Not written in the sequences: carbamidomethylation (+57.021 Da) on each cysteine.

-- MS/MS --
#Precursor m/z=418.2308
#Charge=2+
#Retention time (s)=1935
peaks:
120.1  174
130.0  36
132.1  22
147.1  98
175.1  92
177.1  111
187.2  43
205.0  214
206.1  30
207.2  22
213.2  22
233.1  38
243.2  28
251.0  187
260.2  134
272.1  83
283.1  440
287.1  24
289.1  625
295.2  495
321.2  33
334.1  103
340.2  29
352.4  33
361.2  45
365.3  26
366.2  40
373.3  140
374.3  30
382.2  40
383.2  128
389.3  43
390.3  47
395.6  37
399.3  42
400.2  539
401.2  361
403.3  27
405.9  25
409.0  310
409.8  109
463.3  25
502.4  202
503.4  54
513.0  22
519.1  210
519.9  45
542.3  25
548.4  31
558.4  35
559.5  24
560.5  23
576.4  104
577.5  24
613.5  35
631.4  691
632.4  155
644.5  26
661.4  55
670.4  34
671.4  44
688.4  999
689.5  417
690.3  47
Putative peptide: FGEELIK
How sure: 99%
Runners-up: none in contention
Chemical formula: C39H62N8O12 | Intensity explained: 43% | Bonds covered: 6 of 6 | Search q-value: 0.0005 | Source protein: Isocitrate dehydrogenase [NADP] (icd, P39126) | Species: Bacillus subtilis | Precursor neutral mass: 834.447 Da
Fragment ions: 688.4 = y6, 631.4 = y5, 409.0 = precursor-H2O(2+), 205.0 = b2, 502.4 = y4, 632.4 = y5 M+1, 373.3 = y3, 260.2 = y2, 177.1 = a2, 576.4 = b5, 334.1 = b3, 147.1 = y1, 661.4 = a6, 503.4 = y4 M+1, 187.2 = b2-H2O, 670.4 = y6-H2O, 548.4 = a5, 374.3 = y3 M+1, 243.2 = y2-NH3, 463.3 = b4, 577.5 = b5 M+1

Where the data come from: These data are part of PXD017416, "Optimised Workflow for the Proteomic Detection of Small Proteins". Organism of origin: Bacillus subtilis subsp. subtilis str. 168. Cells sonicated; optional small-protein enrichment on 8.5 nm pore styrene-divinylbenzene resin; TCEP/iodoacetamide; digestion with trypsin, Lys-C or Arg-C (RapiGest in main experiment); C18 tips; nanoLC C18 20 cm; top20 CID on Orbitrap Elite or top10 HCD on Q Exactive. Sample details: strain: 168 trp+; material: cells (intracellular proteins); extract: Arg-C digest; method: LTQ Orbitrap Elite, CID. Cleavage enzyme: trypsin. The peptide ions were fragmented by CID. The fragment scans are low resolution (about ±0.5 m/z).